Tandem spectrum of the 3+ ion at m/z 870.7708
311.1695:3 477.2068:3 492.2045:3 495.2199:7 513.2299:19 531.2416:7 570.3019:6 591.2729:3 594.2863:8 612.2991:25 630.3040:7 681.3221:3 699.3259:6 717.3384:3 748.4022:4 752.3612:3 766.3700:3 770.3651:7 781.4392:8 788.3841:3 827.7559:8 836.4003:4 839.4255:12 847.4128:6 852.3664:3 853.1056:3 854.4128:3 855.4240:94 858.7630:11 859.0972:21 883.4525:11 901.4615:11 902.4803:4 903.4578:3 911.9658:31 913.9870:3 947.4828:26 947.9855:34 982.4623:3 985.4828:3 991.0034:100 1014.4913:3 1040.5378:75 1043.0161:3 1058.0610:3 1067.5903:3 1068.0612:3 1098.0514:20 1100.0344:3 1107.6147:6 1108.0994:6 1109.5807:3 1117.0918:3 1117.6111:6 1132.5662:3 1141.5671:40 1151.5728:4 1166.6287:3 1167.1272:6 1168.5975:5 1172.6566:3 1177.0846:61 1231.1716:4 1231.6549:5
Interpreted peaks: y9^2+ = 570.3019, y14^2+ = 855.4240, y15^2+ = 911.9658, y16^2+ = 947.4828, y17^2+ = 991.0034, y18^2+ = 1040.5378, y19^2+ = 1098.0514, y20^2+ = 1141.5671, y21^2+ = 1177.0846, y22^3+ = 827.7559, b5 = 531.2416, b6 = 630.3040, b7 = 717.3384, b8 = 788.3841, b9 = 901.4615, y15-17^2+ = 903.4578, y20-18^2+ = 1132.5662, b3-18 = 311.1695, b5-18 = 513.2299, b6-18 = 612.2991, b7-18 = 699.3259, b8-18 = 770.3651, b9-18 = 883.4525, y16^2+ M+1 = 947.9855
Hits:
1) EKASDVSAIPNMVENVTAYYRPR - probable
Formula: C113H180N32O37S; Error: -0.1 ppm; Intensity explained: 76%; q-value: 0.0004; Measured neutral mass: 2609.291 Da; Stretches of unproven order: P10-E14, N15-R23

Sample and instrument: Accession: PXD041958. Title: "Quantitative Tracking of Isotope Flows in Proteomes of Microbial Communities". Recorded for this sample: organism: acid mine drainage microbial community; material: biofilm; time: time point 0; setting: laboratory bioreactor, 40 °C, aerobic. Cleaved with trypsin. Which instrument and fragmentation? LTQ Orbitrap Velos and CID.